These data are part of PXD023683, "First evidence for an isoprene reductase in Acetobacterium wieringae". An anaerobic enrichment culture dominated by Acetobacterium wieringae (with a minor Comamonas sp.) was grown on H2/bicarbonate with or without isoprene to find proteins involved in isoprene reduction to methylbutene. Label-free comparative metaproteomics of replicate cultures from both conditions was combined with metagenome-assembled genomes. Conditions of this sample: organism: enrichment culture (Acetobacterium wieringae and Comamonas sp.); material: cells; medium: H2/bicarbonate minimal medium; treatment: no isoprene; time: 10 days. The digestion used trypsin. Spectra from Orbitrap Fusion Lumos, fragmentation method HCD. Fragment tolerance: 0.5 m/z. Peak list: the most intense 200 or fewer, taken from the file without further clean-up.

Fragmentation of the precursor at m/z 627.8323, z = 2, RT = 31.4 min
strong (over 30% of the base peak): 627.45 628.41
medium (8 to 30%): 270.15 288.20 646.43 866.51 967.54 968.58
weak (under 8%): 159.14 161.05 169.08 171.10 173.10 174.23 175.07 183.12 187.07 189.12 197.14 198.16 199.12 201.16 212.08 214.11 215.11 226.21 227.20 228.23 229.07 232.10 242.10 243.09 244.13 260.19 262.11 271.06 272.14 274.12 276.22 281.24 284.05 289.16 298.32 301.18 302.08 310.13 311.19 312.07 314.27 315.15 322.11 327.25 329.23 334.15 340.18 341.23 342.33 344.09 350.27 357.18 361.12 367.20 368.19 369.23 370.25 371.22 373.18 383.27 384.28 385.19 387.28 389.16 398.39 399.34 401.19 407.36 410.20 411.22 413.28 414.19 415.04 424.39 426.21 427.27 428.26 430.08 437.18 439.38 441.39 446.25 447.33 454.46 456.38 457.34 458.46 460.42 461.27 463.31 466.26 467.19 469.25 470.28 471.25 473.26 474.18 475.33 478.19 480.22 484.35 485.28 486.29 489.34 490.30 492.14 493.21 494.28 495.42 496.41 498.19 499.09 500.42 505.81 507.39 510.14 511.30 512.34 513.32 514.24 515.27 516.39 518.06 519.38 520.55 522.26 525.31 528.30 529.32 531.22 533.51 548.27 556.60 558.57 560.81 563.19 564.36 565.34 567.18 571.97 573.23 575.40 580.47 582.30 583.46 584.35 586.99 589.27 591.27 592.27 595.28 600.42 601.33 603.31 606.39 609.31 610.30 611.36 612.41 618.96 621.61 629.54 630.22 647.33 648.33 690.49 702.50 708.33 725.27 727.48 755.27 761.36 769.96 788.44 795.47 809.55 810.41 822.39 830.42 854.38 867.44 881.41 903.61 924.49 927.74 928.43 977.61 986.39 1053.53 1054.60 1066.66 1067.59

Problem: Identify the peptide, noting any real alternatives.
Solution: STVTGYGESLIK 99%

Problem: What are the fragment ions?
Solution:
m/z 373.18: y_3
m/z 460.42: y_4
m/z 646.43: y_6
m/z 809.55: y_7
m/z 866.51: y_8
m/z 967.54: y_9
m/z 484.35: y_9 2+
m/z 1066.66: y_10
m/z 189.12: b_2
m/z 288.20: b_3
m/z 389.16: b_4
m/z 446.25: b_5
m/z 609.31: b_6
m/z 795.47: b_8
m/z 171.10: b_2-H2O
m/z 270.15: b_3-H2O
m/z 371.22: b_4-H2O
m/z 591.27: b_6-H2O
m/z 648.33: b_7-H2O
m/z 161.05: a_2
m/z 618.96: prec-H2O 2+
m/z 647.33: y_6 isotope
m/z 810.41: y_7 isotope
m/z 867.44: y_8 isotope
m/z 968.58: y_9 isotope
m/z 1067.59: y_10 isotope